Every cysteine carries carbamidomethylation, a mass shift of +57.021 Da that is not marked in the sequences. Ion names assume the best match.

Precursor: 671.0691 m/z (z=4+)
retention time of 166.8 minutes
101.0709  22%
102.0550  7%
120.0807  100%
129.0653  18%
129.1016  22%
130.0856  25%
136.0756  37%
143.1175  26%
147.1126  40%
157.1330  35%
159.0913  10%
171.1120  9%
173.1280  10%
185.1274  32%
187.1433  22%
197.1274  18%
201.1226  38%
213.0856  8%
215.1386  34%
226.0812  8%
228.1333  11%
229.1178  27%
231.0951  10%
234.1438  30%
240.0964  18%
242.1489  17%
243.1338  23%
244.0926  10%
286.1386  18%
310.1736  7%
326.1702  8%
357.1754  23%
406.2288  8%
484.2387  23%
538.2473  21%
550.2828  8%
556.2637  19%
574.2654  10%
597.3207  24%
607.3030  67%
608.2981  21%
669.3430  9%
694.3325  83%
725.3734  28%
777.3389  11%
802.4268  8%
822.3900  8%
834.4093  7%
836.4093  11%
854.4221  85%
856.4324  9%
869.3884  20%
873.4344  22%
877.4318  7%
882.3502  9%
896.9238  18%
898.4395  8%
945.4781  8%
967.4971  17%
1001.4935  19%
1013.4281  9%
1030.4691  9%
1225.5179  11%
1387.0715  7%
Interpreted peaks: {"y1+": 147.1126, "y2+": 234.1438, "y4+": 406.2288, "y6+": 550.2828, "y7+": 607.3030, "y8+": 694.3325, "y9+": 822.3900, "y13+": 1225.5179, "y18++": 869.3884, "b2+": 185.1274, "b3+": 242.1489, "b8+": 873.4344, "b10+": 1001.4935, "y1-H2O+": 129.1016, "y1-NH3+": 130.0856, "b8-NH3+": 856.4324, "a2+": 157.1330, "int. GLD": 286.1386, "int. LDQ": 357.1754, "immonium Q": 101.0709, "immonium F": 120.0807}
First choice: ALGLDQQFAGLDLNSSDNQSGGSTASK
Conf.: secure
Modifications: none
Share of listed intensity explained: 46%
Cleavages seen: 13 of 26
Protein match: ATP-dependent RNA helicase DDX3X (DDX3X, O00571)
Position in protein: 9-35
Organism: Homo sapiens
Order not fixed by the main ion series: A1-L2, L4-F8, L11-N14, S15-N18, G22-S23, T24-A25

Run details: Sample from Homo sapiens. Sample conditions: material: colorectal tissue, microdissected cells (FFPE); clinical group: normal mucosa. Fragmentation: HCD.